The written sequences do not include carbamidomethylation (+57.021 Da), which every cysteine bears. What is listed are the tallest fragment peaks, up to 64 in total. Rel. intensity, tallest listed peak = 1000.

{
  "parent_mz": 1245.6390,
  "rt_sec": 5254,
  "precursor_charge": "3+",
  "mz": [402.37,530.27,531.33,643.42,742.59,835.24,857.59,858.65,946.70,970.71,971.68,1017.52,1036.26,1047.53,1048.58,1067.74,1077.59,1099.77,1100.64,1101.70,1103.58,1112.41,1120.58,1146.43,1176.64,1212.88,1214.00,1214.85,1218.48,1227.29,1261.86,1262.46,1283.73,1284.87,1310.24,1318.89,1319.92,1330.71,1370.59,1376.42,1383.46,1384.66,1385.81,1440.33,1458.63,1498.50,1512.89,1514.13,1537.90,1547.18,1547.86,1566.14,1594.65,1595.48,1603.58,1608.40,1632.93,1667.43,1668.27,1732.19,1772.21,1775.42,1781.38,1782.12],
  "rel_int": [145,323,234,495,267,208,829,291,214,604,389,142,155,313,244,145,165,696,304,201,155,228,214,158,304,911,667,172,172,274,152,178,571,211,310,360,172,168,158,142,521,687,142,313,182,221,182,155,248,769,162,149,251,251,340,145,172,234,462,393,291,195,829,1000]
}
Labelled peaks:
402.37 → y3
530.27 → y4
643.42 → y5
742.59 → y6
857.59 → y7
970.71 → y8
1099.77 → y9
1212.88 → y10
1283.73 → y11
1384.66 → y12
1512.89 → y13
1047.53 → b9
1112.41 → b19++
1262.46 → b22++
1318.89 → b23++
1383.46 → b24++
1547.18 → b27++
1603.58 → b28++
1667.43 → b29++
1781.38 → b31++
1067.74 → b18-H2O++
1537.90 → b27-H2O++
946.70 → b8 or b16-H2O++
858.65 → y7 iso1
971.68 → y8 iso1
1048.58 → b9 iso1
1100.64 → y9 iso1
1214.00 → y10 iso1
1284.87 → y11 iso1
1385.81 → y12 iso1
Peptide call: RPVFAFVETPYSEEEQLEAQTALELDVLQQVR
Certainty: 0.99
Modified residues: none
Species: Trypanosoma brucei

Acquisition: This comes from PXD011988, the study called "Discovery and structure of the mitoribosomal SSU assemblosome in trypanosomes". Derived from Trypanosoma brucei brucei TREU927. Recorded for this sample: strain: TREU927; material: affinity-purified mitoribosomal small subunit assembly intermediate. Enzymatic digestion was performed using trypsin. Data acquired on LTQ Orbitrap Elite. Fragments were measured at unit resolution, so match them within 0.5 m/z.